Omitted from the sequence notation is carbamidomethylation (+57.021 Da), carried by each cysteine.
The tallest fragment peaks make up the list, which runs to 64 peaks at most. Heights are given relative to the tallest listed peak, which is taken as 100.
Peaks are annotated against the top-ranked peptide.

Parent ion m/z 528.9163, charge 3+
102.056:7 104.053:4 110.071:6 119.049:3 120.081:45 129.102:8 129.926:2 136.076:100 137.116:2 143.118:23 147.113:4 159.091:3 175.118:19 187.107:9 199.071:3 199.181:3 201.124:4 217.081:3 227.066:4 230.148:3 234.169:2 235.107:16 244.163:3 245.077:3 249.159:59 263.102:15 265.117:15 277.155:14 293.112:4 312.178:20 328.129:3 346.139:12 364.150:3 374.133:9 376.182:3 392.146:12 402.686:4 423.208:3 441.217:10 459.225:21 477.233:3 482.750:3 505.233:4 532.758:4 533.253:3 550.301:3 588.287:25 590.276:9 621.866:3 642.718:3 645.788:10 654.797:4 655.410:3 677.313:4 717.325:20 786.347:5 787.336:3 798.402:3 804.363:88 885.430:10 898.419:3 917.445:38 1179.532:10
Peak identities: 175.118 y1 +R, 312.178 y2 +H, 441.217 y3 +E, 588.287 y4 +F, 717.325 y5 +E, 804.363 y6 +S, 402.686 y6++, 917.445 y7 +I, 459.225 y7++, 532.758 y8++ +F, 1179.532 y9 +N(deam), 590.276 y9++, 654.797 y10++ +E, 277.155 b2 +LY, 423.208 y3-H2O, 786.347 y6-H2O, 787.336 y6-NH3, 645.788 y10-H2O++, 249.159 a2, 199.071 SE-H2O internal, 201.124 IS internal, 217.081 SE internal, 227.066 EN(deam)-H2O internal, 235.107 N(deam)F-CO internal, 245.077 EN(deam) internal, 263.102 N(deam)F internal, 265.117 YE-CO internal, 293.112 YE internal, 346.139 SEF-H2O internal, 364.150 SEF internal, 374.133 EN(deam)F-H2O internal, 392.146 EN(deam)F internal, 477.233 FISE internal, 102.056 Imm-E, 110.071 Imm-H, 120.081 Imm-F, 136.076 Imm-Y
Top hit: LYEN(deam)FISEFEHR
ID confidence: 99%
Other candidates: none
PTMs: deamidation on N4
Formula: C73H101N17O23
Theoretical neutral mass: 1583.7256 Da
Error: +0.9 ppm
Cleavages seen: 10 of 11
Precursor neutral mass: 1583.727 Da
Stretches of unproven order: L1-Y2

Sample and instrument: The sample is from Homo sapiens. Recorded for this sample: material: prostate tissue, FFPE radical prostatectomy; extract: whole cell protein extract, FASP digest; method: super-SILAC spike-in, SAX fractionation, Q Exactive. Digestion: trypsin. Ion dissociation was performed by HCD.